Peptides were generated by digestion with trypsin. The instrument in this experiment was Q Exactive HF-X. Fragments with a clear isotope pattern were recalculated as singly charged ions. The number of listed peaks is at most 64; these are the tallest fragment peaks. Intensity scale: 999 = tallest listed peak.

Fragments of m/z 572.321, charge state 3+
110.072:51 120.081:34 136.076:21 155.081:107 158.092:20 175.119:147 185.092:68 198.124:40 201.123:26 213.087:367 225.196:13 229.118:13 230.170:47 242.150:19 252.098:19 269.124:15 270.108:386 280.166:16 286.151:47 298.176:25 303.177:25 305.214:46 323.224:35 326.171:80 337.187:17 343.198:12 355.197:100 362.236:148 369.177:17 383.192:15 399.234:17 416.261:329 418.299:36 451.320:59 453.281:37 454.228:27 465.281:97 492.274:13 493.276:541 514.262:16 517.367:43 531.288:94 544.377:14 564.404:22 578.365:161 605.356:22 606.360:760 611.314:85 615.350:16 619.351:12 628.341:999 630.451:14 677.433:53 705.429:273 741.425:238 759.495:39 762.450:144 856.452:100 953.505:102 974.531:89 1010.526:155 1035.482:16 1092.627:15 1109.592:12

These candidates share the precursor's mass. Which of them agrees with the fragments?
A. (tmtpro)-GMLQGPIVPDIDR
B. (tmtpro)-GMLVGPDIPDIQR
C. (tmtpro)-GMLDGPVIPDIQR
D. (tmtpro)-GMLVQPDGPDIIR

Answer B: (tmtpro)-GMLVGPDIPDIQR. Matched b and y ion counts: 5 for A, 16 for B, 11 for C and 7 for D.

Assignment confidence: 99%
Ion assignments: 175.119 y1 +R, 303.177 y2 +Q, 416.261 y3 +I, 531.288 y4 +D, 628.341 y5 +P, 741.425 y6 +I, 856.452 y7 +D, 953.505 y8 +P, 1010.526 y9 +G, 1109.592 y10 +V, 362.236 b1 +(tmtpro)-G, 493.276 b2 +M, 606.360 b3 +L, 705.429 b4 +V, 762.450 b5 +G, 974.531 b7 +PD, 158.092 y1-NH3, 286.151 y2-NH3, 399.234 y3-NH3, 514.262 y4-NH3, 611.314 y5-NH3, 465.281 a2, 578.365 a3, 677.433 a4, 155.081 int. GP, 185.092 int. PD-CO, 201.123 int. DI-CO, 213.087 int. PD, 229.118 int. DI, 242.150 int. IQ, 270.108 int. GPD, 326.171 int. PDI, 369.177 int. VGPD, 383.192 int. GPDI, 454.228 int. PDIQ, 305.214 cleaved tag